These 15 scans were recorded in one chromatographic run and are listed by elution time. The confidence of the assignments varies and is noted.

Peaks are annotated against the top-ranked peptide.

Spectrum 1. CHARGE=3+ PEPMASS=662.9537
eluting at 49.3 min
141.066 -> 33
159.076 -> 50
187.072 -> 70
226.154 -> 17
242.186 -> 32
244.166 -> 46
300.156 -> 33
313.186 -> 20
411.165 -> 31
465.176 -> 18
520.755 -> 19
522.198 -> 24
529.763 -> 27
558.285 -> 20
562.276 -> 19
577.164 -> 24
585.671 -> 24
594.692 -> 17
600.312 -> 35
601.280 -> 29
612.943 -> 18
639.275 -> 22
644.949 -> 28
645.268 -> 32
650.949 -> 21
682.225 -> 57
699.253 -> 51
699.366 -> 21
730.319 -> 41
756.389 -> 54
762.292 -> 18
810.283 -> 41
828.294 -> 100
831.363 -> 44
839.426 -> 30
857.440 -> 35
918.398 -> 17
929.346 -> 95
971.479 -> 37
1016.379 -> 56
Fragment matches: a2 159.076 | b2 187.072 | y2-H2O 226.154 | int(IK) 242.186 | y2 244.166 | b3 300.156 | y3-H3PO4 313.186 | y3 411.165 | y7^2+ 465.176 | b11-H2O^2+ 520.755 | y4-NH3 522.198 | b11^2+ 529.763 | y5-H3PO4 601.280 | y12-H3PO4^2+ 639.275 | y5-NH3 682.225 | y5 699.253 | b7 699.366 | y6-H3PO4 730.319 | b8 756.389 | y6-H2O 810.283 | y6 828.294 | y7-H3PO4 831.363 | b9-H2O 839.426 | b9 857.440 | y8-H3PO4 918.398 | y7 929.346 | b10 971.479 | y8 1016.379
Peptide: GEIKPSSGTNSTEC(+57.02)QS(+79.97)PK
Confidence: 99%
Cleavages seen: 11 of 17; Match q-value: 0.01

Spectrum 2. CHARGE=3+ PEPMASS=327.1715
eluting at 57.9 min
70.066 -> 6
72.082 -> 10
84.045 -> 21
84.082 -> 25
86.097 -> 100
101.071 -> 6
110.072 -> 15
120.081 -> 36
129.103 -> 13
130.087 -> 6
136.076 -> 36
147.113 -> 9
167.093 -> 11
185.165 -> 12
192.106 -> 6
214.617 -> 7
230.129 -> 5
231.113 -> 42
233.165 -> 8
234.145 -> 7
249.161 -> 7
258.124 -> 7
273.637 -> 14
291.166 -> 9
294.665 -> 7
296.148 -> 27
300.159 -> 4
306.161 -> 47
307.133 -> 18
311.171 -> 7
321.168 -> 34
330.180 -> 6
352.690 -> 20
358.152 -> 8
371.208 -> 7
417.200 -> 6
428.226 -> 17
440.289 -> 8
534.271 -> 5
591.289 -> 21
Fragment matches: imm(Q-NH3) 84.045 | imm(K-NH3) 84.082 | imm(L/I) 86.097 | a1 101.071 | imm(H) 110.072 | imm(F) 120.081 | y1-H2O 129.103 | y1-NH3 130.087 | imm(Y) 136.076 | y1 147.113 | y3^2+ 214.617 | y2 234.145 | b2-H2O 258.124 | y4^2+ 296.148 | prec-H2O^3+ 321.168 | y5^2+ 352.690 | int(YH(+57.02)) 358.152 | b3-H2O 371.208 | b6^2+ 417.200 | y3 428.226 | b4-H2O 534.271 | y4 591.289
Peptide: QFIYH(+57.02)SK
Confidence: 75%

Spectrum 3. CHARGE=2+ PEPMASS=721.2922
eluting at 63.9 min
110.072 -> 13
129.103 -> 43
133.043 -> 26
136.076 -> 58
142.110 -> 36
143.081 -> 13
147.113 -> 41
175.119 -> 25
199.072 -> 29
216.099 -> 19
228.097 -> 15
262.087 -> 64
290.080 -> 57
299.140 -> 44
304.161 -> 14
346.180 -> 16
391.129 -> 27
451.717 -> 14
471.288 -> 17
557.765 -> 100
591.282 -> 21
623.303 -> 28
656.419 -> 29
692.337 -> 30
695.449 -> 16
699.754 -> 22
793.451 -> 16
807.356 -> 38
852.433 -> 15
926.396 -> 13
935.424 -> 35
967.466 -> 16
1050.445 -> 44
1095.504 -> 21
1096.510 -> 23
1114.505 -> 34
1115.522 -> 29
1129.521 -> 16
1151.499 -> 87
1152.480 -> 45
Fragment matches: a1 133.043 | y1 175.119 | a2 262.087 | b2 290.080 | y2 304.161 | b3 391.129 | y4 591.282 | y5 692.337 | y6 807.356 | y7 935.424 | y8 1050.445 | y9 1151.499
Peptide: C(+57.02)ETDQDTTWER with an M+1 precursor
Confidence: 99%
Cleavages seen: 8 of 10; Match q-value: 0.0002

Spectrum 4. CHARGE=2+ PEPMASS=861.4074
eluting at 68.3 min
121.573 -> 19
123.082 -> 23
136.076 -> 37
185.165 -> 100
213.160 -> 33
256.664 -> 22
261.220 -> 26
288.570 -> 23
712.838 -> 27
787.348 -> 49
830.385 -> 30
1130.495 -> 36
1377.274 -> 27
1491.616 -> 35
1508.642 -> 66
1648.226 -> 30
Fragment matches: a2 185.165 | b2 213.160 | y12-NH3 1491.616 | y12 1508.642
Peptide: LVHDFNGTM(+15.99)NNRMR with an M+1 precursor
Confidence: 15%
Other candidates: LVHDFNGTMNNRM(+15.99)R with an M+1 precursor - 10%
The peaks do not settle the modification site.

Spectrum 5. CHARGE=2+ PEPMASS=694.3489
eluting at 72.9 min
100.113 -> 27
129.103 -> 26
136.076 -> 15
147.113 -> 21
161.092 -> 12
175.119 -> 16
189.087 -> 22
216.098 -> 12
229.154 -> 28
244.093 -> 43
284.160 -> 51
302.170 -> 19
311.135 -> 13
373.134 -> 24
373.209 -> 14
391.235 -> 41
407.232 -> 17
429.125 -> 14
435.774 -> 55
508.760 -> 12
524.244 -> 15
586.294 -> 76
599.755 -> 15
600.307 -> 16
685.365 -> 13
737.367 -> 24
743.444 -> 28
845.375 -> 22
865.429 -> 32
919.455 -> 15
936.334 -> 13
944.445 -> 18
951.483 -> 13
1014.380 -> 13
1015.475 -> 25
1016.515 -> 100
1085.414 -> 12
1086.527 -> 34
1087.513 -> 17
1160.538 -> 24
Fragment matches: y1-H2O 129.103 | y1 147.113 | a2 161.092 | b2 189.087 | b3-H2O 284.160 | b3 302.170 | b4 373.209 | y3 407.232 | y10^2+ 600.307 | y6 845.375 | y7 944.445 | y8-CH4SO 951.483 | y8 1015.475 | y9 1086.527
Peptide: TSIAAVEDH(+57.02)IM(+15.99)K
Confidence: 40%
Other candidates: TSIAAVED(+57.02)HIM(+15.99)K - 20%; TSIAAVE(+57.02)DHIM(+15.99)K - 15%
The peaks do not settle the modification site.

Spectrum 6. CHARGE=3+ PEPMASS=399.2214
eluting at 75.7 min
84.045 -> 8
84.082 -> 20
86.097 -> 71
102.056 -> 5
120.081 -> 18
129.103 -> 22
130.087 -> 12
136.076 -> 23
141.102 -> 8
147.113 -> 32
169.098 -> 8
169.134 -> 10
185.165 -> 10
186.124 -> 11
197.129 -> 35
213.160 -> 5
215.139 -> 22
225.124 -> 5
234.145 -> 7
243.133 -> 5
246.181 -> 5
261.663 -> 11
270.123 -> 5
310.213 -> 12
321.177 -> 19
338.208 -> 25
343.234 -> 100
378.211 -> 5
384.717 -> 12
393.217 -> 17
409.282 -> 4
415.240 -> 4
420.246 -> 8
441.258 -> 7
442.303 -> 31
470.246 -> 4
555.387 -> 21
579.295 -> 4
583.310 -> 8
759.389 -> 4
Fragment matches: imm(Q-NH3) 84.045 | imm(K-NH3) 84.082 | imm(L/I) 86.097 | y1-H2O 129.103 | y1-NH3 130.087 | imm(Y) 136.076 | y1 147.113 | y2 234.145 | y3 321.177 | y6^2+ 384.717 | prec-H2O^3+ 393.217 | y4 420.246 | y7^2+ 441.258 | y5 583.310 | b5-NH3 759.389
Peptide: QWLK(+57.02)YVSSK
Confidence: 90%
Cleavages seen: 7 of 8; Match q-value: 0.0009

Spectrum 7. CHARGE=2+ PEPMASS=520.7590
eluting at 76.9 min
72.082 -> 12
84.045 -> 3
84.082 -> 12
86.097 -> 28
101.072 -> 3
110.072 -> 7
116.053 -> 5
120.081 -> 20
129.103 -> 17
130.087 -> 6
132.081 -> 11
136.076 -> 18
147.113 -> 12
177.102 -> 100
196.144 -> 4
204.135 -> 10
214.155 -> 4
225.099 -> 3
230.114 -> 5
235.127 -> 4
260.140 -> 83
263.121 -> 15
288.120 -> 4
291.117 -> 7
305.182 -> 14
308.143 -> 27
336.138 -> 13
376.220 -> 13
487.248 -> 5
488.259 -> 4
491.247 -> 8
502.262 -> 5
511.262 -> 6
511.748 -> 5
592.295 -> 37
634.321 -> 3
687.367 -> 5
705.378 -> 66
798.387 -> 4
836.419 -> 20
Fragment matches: imm(K-NH3) 84.082 | imm(L/I) 86.097 | imm(F) 120.081 | y1-H2O 129.103 | y1-NH3 130.087 | y1 147.113 | a1 177.102 | y2 204.135 | int(ATG) 230.114 | int(TDA) 288.120 | y3 305.182 | a2 308.143 | b2 336.138 | y4 376.220 | y5 491.247 | prec-H2O^2+ 511.748 | y6 592.295 | y7-H2O 687.367 | y7 705.378 | y8 836.419
Peptide: (+57.02)-FMITDATGK
Confidence: 70%

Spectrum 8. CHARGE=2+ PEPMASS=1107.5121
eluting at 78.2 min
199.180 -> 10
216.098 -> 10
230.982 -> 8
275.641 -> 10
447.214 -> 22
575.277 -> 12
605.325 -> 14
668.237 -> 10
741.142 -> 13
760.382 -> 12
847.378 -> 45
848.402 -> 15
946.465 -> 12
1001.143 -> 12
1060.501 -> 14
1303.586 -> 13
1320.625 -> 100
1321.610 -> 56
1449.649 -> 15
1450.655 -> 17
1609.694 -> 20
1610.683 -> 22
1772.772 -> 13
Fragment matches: a2 199.180 | int(TN) 216.098 | y4 447.214 | y5 575.277 | b5 605.325 | y8 847.378 | y9 946.465 | y10 1060.501 | y12-NH3 1303.586 | y12 1320.625 | y13 1449.649 | y13 isotope 1450.655 | y14 1609.694 | y15 1772.772
Peptide: LITNYC(+57.02)EPYNVSNAQN(+0.98)GQK
Confidence: 80%
Other candidates: LITNYC(+57.02)EPYNVSNAQNGQ(+0.98)K - 15%
The peaks do not settle the modification site.

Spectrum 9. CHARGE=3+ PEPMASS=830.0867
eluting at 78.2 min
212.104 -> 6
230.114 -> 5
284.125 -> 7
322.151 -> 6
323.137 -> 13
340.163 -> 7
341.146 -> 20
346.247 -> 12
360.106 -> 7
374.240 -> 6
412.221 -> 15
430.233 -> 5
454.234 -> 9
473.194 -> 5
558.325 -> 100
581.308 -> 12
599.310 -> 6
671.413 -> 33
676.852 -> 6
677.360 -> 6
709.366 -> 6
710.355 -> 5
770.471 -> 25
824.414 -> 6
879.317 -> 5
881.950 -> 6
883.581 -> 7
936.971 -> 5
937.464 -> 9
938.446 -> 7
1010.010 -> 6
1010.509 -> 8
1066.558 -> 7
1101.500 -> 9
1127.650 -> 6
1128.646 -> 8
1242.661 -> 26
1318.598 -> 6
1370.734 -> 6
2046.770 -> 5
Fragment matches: b2-H2O 212.104 | b2 230.114 | int(PDA) 284.125 | b3-H2O 340.163 | b3-NH3 341.146 | y3 346.247 | int(N(+0.98)DE) 360.106 | int(PDAK) 412.221 | b4-NH3 454.234 | y5 558.325 | b5-H2O 581.308 | b5 599.310 | y6 671.413 | y12-H2O^2+ 676.852 | y12-NH3^2+ 677.360 | b6-H2O 709.366 | b6-NH3 710.355 | y7 770.471 | y14^2+ 824.414 | b8-H2O 937.464 | b8-NH3 938.446 | b9-NH3 1101.500 | y10 1127.650 | y10 isotope 1128.646 | y11 1242.661 | y12 1370.734
Peptide: QTQLQQNNYQN(+0.98)DELVIPDAKK
Confidence: 95%
Cleavages seen: 10 of 20; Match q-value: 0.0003

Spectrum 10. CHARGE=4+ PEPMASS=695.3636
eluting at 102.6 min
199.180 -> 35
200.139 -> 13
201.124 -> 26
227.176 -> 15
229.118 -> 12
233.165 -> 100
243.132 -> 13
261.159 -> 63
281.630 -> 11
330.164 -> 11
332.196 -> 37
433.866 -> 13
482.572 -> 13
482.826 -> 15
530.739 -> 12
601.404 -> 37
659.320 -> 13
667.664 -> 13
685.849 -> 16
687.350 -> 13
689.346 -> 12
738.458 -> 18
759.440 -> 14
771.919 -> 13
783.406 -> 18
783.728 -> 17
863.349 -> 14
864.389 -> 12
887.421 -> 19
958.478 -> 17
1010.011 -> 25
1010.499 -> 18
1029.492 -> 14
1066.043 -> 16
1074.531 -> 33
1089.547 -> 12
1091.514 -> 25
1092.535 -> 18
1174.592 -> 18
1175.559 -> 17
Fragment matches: int(SL) 201.124 | int(VE) 229.118 | a2 233.165 | b2 261.159 | y5^2+ 330.164 | b3 332.196 | y5 659.320 | y21^3+ 783.406 | y7 887.421 | y8 958.478 | y18^2+ 1010.011 | y9 1029.492 | y19^2+ 1074.531 | y21^2+ 1174.592
Peptide: FIAVSLESDSLTK(+57.02)TSIAAVEDHIM(+15.99)K
Confidence: 25%
Other candidates: FIAVSLESD(+57.02)SLTKTSIAAVEDHIM(+15.99)K - 15%
The peaks do not settle the modification site.

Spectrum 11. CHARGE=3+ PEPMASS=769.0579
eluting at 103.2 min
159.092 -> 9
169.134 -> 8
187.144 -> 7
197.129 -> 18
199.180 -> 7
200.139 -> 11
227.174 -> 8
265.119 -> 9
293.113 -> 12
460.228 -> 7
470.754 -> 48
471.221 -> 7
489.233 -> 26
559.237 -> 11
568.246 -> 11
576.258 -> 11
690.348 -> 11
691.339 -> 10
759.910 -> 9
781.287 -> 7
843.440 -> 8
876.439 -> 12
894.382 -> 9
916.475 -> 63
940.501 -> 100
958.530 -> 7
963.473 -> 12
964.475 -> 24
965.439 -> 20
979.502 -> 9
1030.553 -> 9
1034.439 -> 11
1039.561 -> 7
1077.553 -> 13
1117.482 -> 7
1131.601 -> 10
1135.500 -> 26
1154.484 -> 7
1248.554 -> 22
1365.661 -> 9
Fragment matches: int(VP-CO) 169.134 | int(VP) 197.129 | y8^2+ 470.754 | b11-H2O^2+ 568.246 | b7 781.287 | y7 843.440 | b8 894.382 | y8 940.501 | b10-H2O 1034.439 | y9 1039.561 | b11-H2O 1135.500 | b12-H2O 1248.554 | b13 1365.661
Peptide: C(+57.02)GQ(-17.03)ESHVLASTLVPGDLVHFR
Confidence: 35%

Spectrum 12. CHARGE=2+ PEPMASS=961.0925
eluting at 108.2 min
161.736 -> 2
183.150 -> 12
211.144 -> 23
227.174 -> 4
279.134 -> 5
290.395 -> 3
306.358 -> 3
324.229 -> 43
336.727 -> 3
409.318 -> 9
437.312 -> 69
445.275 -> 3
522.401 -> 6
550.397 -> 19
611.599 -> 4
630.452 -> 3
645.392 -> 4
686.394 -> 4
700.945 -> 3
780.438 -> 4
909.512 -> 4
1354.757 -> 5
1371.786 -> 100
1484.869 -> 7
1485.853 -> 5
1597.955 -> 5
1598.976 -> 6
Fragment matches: a2 183.150 | b2 211.144 | int(II) 227.174 | b3 324.229 | a4 409.318 | b4 437.312 | y4 445.275 | a5 522.401 | b5 550.397 | y6 645.392 | y14^2+ 686.394 | y14-NH3 1354.757 | y14 1371.786 | y15 1484.869 | y16 1597.955
Peptide: PIILIPSAASSILTVANIK
Confidence: 90%
Cleavages seen: 6 of 18; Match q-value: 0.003

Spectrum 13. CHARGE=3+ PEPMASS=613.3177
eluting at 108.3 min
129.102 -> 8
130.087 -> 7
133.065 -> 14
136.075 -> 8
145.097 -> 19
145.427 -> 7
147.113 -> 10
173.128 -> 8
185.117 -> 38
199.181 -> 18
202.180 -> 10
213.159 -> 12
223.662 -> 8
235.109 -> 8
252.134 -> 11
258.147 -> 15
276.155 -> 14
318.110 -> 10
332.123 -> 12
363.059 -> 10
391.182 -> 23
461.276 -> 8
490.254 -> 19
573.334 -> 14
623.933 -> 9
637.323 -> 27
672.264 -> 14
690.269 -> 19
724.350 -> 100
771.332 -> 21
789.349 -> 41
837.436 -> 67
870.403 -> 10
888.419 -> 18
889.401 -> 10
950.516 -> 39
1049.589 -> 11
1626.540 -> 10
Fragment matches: y1-H2O 129.102 | y1-NH3 130.087 | a2 145.097 | y1 147.113 | int(VL) 213.159 | int(SF) 235.109 | y2-H2O 258.147 | y2 276.155 | int(DW(+15.99)) 318.110 | int(W(+15.99)E) 332.123 | y3 391.182 | int(LISF) 461.276 | y4 490.254 | y5 637.323 | b6-H2O 672.264 | b6 690.269 | y6 724.350 | b7-H2O 771.332 | b7 789.349 | y7 837.436 | b8-H2O 870.403 | b8 888.419 | y8 950.516 | y9 1049.589
Peptide: TADW(+15.99)EAVVLISFVDEK
Confidence: 35%

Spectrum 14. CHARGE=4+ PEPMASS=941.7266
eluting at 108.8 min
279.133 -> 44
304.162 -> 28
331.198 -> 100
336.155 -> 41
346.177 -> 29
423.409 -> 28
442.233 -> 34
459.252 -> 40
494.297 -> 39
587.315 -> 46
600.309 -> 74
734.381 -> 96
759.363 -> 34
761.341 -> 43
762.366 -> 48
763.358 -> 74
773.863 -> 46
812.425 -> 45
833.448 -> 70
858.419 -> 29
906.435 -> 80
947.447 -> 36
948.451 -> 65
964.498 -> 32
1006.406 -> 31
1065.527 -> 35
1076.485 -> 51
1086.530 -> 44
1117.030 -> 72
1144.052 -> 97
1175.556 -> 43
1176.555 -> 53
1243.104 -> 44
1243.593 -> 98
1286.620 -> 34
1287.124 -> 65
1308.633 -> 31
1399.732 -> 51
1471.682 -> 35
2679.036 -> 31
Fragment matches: y3 331.198 | int(FTS) 336.155 | int(FPT) 346.177 | y4-NH3 442.233 | y4 459.252 | y5 587.315 | y6 734.381 | b8 759.363 | y7 833.448 | b9 906.435 | y8-NH3 947.447 | y8-NH3 isotope 948.451 | y8 964.498 | y9 1065.527 | b11-H2O 1086.530 | y19^2+ 1117.030 | y10-H2O 1176.555 | y11 1308.633 | b14-H2O 1399.732 | y12 1471.682
Peptide: LGAEM(+15.99)LAGFPTLLSLPFTSSLEYNETMVFQQPSK with an M+1 precursor
Confidence: 90%
Cleavages seen: 12 of 33; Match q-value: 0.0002

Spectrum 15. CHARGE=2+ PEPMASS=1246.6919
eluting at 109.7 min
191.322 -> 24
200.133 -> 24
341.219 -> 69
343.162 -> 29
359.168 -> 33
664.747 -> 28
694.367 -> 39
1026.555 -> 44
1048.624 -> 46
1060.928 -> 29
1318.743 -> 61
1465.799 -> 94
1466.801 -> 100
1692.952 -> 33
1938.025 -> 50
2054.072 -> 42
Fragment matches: b3 341.219 | int(QVD) 343.162 | y6 694.367 | b9 1026.555 | y10 1048.624 | y13 1318.743 | y14 1465.799 | y14 isotope 1466.801 | y16 1692.952
Peptide: VLQVDPFNIFAAQGLAIIFAESK with an M+1 precursor
Confidence: 90%
Cleavages seen: 6 of 22; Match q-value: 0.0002

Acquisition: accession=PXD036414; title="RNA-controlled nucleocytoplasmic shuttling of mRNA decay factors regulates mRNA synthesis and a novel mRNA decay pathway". Source species: Saccharomyces cerevisiae. Protein cleavage by trypsin. These are HCD spectra acquired on Q Exactive.